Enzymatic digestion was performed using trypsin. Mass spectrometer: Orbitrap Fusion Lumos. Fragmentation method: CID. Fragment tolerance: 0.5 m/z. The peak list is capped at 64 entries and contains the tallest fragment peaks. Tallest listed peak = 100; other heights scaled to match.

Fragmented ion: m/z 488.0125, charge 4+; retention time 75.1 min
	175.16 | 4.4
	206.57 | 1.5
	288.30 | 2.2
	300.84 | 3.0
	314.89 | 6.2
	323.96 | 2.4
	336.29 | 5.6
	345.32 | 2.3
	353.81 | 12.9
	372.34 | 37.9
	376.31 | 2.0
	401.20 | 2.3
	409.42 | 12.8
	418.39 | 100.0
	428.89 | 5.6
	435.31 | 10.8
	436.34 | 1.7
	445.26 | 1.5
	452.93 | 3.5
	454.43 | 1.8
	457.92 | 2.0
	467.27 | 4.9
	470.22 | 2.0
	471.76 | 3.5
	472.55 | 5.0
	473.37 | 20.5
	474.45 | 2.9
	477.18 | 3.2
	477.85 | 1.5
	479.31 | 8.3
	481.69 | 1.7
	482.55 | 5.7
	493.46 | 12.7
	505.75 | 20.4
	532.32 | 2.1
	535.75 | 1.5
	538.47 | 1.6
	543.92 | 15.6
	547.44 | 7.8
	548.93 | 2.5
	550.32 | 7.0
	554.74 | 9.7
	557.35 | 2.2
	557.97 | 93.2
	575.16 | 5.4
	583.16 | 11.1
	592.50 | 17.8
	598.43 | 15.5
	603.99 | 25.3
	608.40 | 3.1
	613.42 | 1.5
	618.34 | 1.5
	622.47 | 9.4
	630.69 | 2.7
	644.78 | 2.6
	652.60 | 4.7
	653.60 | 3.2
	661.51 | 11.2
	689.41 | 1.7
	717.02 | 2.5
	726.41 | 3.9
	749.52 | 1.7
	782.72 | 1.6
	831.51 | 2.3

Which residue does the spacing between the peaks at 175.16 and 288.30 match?
Taking the difference yields 113.14, in agreement with leucine or isoleucine (L/I), residue mass 113.08.

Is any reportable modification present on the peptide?
Yes, the following: a TMT 6/10/11-plex tag on the N-terminus.

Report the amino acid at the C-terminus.
Arginine (R)

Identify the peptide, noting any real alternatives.
(tmt)-RIEDLEEERDFLR
Certainty: high, 99%
Could also be: none

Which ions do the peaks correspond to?
ion	m/z
y1	175.16
y2	288.30
y5++	353.81
b4++	372.34
y6-H2O++	409.42
y6++	418.39
y3	435.31
y3 13C	436.34
b6++	493.46
b10+++	505.75
y4-H2O	532.32
y8++	547.44
y4	550.32
b11+++	554.74
b7++	557.97
b12+++	592.50
y9++	603.99
b8++	622.47
y10++	661.51
b11++	831.51

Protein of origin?
Coiled-coil domain-containing protein 106 (CCDC106, Q9BWC9), residues 78 to 90.

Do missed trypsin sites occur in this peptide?
Yes, 2; the enzyme did not cut after R1 and R9.

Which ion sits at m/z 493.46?
The ion observed at m/z 493.46 is b6++. It represents the first 6 residues (RIEDLE), charge 2+.